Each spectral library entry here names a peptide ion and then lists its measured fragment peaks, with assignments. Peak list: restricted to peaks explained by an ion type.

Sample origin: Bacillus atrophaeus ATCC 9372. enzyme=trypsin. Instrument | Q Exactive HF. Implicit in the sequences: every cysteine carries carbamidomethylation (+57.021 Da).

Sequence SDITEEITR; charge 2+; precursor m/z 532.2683
84.045 (7) (Imm-E-H2O)
86.097 (100) (Imm-L/I)
88.039 (4) (Imm-D)
102.055 (7) (Imm-E)
175.118 (15) (y1)
187.143 (6) (internal IT-CO)
197.126 (5) (internal IT-H2O)
203.066 (7) (b2)
215.138 (6) (internal IT)
316.148 (4) (b3)
518.290 (13) (y4)
647.335 (22) (y5)
748.384 (36) (y6)
861.469 (6) (y7)
Assignment confidence: 0.99

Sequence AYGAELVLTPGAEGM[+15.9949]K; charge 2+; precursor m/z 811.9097
129.066 (6) (internal GA)
129.102 (14) (y1-H2O)
136.076 (24) (Imm-Y)
147.113 (7) (y1)
201.085 (6) (internal AE)
207.112 (17) (a2)
235.109 (8) (b2)
258.109 (7) (internal GAE)
287.171 (8) (y3-CH4SO)
292.127 (35) (b3)
314.169 (9) (internal AEL)
371.189 (8) (internal GAEL)
421.170 (10) (internal YGAE)
480.216 (7) (y4)
492.207 (14) (b5)
577.296 (12) (a6)
605.290 (21) (b6)
641.319 (48) (y7-CH4SO)
704.358 (8) (b7)
705.322 (100) (y7)
742.366 (20) (y8-CH4SO)
806.367 (51) (y8)
855.453 (26) (y9-CH4SO)
919.457 (56) (y9)
954.515 (18) (y10-CH4SO)
1018.528 (30) (y10)
1131.599 (15) (y11)
1260.635 (10) (y12)
Assignment confidence: 0.95

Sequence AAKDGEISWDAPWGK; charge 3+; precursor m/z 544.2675
115.087 (13) (a2)
129.102 (80) (y1-H2O)
130.086 (22) (y1-NH3)
147.112 (33) (y1)
159.091 (100) (Imm-W)
201.122 (37) (internal IS)
204.134 (22) (y2)
244.134 (9) (y4^2)
246.123 (21) (internal SW-CO)
256.142 (10) (internal PW-CO)
274.118 (12) (internal SW)
284.136 (11) (internal PW)
300.154 (10) (internal GEI)
302.100 (11) (internal DGE)
386.203 (13) (b4)
390.213 (14) (y3)
421.694 (16) (y7-NH3^2)
430.193 (11) (internal KDGE)
469.258 (10) (y4-H2O)
487.265 (90) (y4)
558.304 (60) (y5)
572.267 (44) (b6)
673.322 (77) (y6)
685.353 (27) (b7)
772.382 (20) (b8)
859.408 (32) (y7)
946.437 (25) (y8)
Assignment confidence: 0.99

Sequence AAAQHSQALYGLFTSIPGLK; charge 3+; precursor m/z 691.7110
143.117 (8) (internal GL-CO)
147.112 (9) (y1)
155.081 (6) (internal PG)
157.133 (4) (internal AL-CO)
171.112 (4) (internal GL)
185.127 (4) (internal AL)
221.090 (5) (internal YG)
221.128 (4) (internal FT-CO)
249.122 (4) (internal FT)
260.195 (6) (y2)
268.164 (8) (internal IPG)
317.214 (4) (y3)
334.173 (5) (internal LYG)
347.663 (3) (b7^2)
383.183 (6) (b8^2)
396.256 (5) (y4-H2O)
414.269 (100) (y4)
479.231 (6) (b5)
527.350 (9) (y5)
549.769 (8) (b11^2)
614.385 (20) (y6)
676.311 (3) (b7-H2O)
694.324 (13) (b7)
715.432 (42) (y7)
737.367 (4) (a8)
747.351 (4) (b8-H2O)
765.361 (37) (b8)
844.479 (4) (y8-H2O)
861.427 (4) (b9-NH3)
862.500 (43) (y8)
878.446 (32) (b9)
975.576 (6) (y9)
1032.604 (19) (y10)
1041.500 (7) (b10)
1081.500 (3) (b11-NH3)
1098.527 (39) (b11)
1195.668 (8) (y11)
1211.610 (9) (b12)
Assignment confidence: 0.99